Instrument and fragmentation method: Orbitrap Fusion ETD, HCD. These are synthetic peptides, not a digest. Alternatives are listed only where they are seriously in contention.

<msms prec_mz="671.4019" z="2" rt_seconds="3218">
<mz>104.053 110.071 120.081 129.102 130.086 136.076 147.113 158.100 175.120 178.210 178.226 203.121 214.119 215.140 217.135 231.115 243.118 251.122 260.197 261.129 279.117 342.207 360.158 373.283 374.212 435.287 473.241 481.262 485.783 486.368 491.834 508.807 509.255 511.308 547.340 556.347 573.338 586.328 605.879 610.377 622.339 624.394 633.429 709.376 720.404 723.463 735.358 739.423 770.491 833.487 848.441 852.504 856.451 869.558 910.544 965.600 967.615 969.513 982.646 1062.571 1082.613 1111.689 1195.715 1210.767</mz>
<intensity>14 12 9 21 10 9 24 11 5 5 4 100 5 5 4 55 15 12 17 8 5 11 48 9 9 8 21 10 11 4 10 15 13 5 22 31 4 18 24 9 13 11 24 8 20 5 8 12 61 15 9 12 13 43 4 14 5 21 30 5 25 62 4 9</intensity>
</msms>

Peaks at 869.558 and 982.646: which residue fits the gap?
The gap amounts to 113.088; the matching residue is leucine or isoleucine (L/I) at residue mass 113.084.

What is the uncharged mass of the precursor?
Using (m/z − 1.00728) × 2, the mass is 1340.789 Da.

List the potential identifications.
1. MVELVHFLLLK (prob. 0.99)

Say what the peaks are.
a(2) (203.121); y(9) (1111.689); y(6) (770.491); b(2) (231.115); b(3) (360.158); y(7) (869.558); y(9)(2+) (556.347); y(8) (982.646); b(9) (1082.613); y(5) (633.429); y(10)(2+) (605.879); y(1) (147.113); y(9)-H2O(2+) (547.340); b(4) (473.241); b(8) (969.513); y(1)-H2O (129.102); y(2) (260.197); imm(M) (104.053); y(8)-NH3 (965.600); b(7) (856.451); imm(H) (110.071); int VEL (342.207); y(1)-NH3 (130.086); y(8)(2+) (491.834); y(10) (1210.767); y(3) (373.283); imm(F) (120.081); b(6) (709.376); y(7)(2+) (435.287); int HFLL (511.308); b(10) (1195.715); y(4) (486.368)

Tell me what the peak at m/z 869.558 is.
The signal at m/z 869.558 is annotated y(7): the last 7 residues (VHFLLLK), charge 1+.

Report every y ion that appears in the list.
y1, y2, y3, y4, y5, y6, y7, y8, y9 and y10.